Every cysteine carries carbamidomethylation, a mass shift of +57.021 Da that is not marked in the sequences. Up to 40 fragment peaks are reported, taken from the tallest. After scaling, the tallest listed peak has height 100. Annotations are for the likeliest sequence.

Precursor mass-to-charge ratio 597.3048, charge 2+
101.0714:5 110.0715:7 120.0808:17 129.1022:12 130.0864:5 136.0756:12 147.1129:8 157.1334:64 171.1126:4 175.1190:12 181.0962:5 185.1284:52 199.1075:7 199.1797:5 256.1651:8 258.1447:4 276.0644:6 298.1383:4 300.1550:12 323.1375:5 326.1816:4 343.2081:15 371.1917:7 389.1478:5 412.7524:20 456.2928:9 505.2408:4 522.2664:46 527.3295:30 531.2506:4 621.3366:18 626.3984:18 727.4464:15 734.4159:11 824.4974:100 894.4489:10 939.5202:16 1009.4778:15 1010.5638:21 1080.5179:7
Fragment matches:
175.1190	y1+ +R
522.2664	y4+ +PYS
621.3366	y5+ +V
734.4159	y6+ +L
894.4489	y7+ +C
1009.4778	y8+ +D
505.2408	y8++
1080.5179	y9+ +A
185.1284	b2+ +LA
300.1550	b3+ +D
157.1334	a2+
276.0644	internal-DC
389.1478	internal-DCL
136.0756	immonium Y
Candidate: LADCLVPYSR
ID confidence: near certain, 99%
Next best: none close
Monoisotopic mass: 1192.5910 Da; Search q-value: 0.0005; Protein: Transmembrane protein 88 (Tmem88, Q9D0N8); Location: 119-128; Protein's organism: Mus musculus; Neutral mass: 1192.595 Da; Residues the ladder does not order: P7-S9
Probable co-eluting peptide: ALADPTVALPAR [z=2] - b3+ 256.1651, y3+ 343.2081, b4+ 371.1917, y4+ 456.2928, y5+ 527.3295, y6+ 626.3984, y7+ 727.4464, y8+ 824.4974, y9+ 939.5202, y10+ 1010.5638

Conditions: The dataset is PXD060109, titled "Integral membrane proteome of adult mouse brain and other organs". In terms of species, the sample is from Mus musculus. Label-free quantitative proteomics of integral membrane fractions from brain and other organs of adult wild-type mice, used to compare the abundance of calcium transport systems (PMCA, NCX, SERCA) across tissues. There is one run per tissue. Proteolysis was carried out with trypsin.